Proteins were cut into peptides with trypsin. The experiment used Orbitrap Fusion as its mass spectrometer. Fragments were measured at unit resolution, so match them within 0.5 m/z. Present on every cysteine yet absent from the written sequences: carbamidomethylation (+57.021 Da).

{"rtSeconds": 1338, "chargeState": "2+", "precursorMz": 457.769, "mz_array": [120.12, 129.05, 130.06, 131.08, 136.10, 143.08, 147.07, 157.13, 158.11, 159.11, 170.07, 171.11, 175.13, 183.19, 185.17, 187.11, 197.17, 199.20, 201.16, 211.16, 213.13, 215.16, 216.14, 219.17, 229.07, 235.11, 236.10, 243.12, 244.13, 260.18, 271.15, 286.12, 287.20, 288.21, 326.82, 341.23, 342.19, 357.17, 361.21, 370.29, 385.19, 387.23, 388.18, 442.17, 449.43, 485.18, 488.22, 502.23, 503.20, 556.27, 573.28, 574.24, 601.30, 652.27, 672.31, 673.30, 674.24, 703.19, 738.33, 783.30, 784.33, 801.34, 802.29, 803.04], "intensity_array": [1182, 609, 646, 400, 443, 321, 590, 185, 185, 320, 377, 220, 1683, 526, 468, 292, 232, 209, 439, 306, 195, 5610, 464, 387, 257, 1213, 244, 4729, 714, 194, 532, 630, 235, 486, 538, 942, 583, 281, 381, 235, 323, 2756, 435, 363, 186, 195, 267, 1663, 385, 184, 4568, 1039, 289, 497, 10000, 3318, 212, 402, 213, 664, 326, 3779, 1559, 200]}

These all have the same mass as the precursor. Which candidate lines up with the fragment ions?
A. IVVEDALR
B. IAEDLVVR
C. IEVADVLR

C, namely IEVADVLR.

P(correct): 0.99
Fragment assignments:
672.31	y6
215.16	a2
243.12	b2
573.28	y5
801.34	y7
673.30	y6 iso1
387.23	y3
175.13	y1
502.23	y4
802.29	y7 iso1
574.24	y5 iso1
783.30	y7-H2O
342.19	b3
271.15	y2-NH3
288.21	y2
388.18	y3 iso1
503.20	y4 iso1
385.19	a4
370.29	y3-NH3
485.18	y4-NH3
556.27	y5-NH3